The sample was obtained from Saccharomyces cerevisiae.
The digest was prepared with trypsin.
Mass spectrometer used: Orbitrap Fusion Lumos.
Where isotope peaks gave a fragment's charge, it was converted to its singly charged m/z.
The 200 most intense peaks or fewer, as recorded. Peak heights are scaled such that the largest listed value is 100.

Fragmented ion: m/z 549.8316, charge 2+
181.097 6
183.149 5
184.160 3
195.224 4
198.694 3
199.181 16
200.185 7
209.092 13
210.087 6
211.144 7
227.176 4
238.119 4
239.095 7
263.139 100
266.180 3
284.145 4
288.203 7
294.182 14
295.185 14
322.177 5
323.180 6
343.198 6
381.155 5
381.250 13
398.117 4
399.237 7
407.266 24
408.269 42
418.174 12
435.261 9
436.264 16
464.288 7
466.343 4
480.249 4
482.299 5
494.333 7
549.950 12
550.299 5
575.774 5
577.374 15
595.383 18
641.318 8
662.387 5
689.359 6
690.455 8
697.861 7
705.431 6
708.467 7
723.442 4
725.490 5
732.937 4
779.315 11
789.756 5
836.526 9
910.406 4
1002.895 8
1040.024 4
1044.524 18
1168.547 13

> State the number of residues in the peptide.
Number of residues: 10.

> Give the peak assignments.
263.139 is y2 +PF; 211.144 is b2 +LP; 381.250 is b4 +LG; 494.333 is b5 +L; 595.383 is b6 +T; 708.467 is b7 +I; 836.526 is b8 +Q; 577.374 is b6-H2O; 690.455 is b7-H2O; 183.149 is a2; 466.343 is a5; 343.198 is int TIQ; 482.299 is int PLGLT

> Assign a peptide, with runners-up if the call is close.
LPLGLTIQPF
Estimated confidence: almost certain, 99%
Could also be: nothing close

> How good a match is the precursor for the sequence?
With a calculated m/z of 549.8315, the error comes to +0.2 ppm.

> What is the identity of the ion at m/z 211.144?
m/z 211.144 is due to b2, that is, the first 2 residues (LP), charge 1+.

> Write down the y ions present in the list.
y2.

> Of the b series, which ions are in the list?
b2, b4, b5, b6, b7 and b8.